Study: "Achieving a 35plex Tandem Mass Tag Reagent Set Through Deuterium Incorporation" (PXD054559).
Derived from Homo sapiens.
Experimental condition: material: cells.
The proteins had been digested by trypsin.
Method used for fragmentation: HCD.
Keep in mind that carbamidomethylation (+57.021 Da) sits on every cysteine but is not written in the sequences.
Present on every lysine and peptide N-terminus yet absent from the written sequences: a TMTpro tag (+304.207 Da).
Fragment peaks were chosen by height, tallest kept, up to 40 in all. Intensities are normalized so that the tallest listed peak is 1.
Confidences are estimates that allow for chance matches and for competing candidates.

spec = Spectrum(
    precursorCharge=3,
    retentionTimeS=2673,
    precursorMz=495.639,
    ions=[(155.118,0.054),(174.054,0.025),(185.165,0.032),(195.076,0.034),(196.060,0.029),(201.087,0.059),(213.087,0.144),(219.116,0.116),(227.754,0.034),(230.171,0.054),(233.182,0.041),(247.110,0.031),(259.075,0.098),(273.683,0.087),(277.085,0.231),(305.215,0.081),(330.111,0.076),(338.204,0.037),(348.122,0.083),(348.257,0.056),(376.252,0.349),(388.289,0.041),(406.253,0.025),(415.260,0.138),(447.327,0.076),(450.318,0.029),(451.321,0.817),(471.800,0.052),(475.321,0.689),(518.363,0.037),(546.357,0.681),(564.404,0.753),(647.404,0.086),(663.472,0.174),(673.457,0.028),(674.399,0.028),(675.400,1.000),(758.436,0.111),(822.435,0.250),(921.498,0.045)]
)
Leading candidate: AVAEM(ox)VLK, 0.99
Modified residues: oxidation on M5
Chemical formula: C54[13C]14H119N11[15N]4O18S
Monoisotopic mass: 1483.8929 Da
Bond coverage: 7 of 7
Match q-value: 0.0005
Source protein: FAD-dependent oxidoreductase domain-containing protein 1 (FOXRED1, Q96CU9)
Residues: 451-458
Species: Homo sapiens
Order taken from the database: none
Peak labels:
201.087  int AE
219.116  int M(ox)V-CO
247.110  int M(ox)V
259.075  int EM(ox)-H2O
277.085  int EM(ox)
305.215  tag ion
330.111  int AEM(ox)-H2O
348.122  int AEM(ox)
348.257  a1
376.252  b1
447.327  a2
451.321  y1
475.321  b2
518.363  a3
546.357  b3
564.404  y2
647.404  a4
663.472  y3
675.400  b4
758.436  b5-CH4SO
822.435  b5
921.498  b6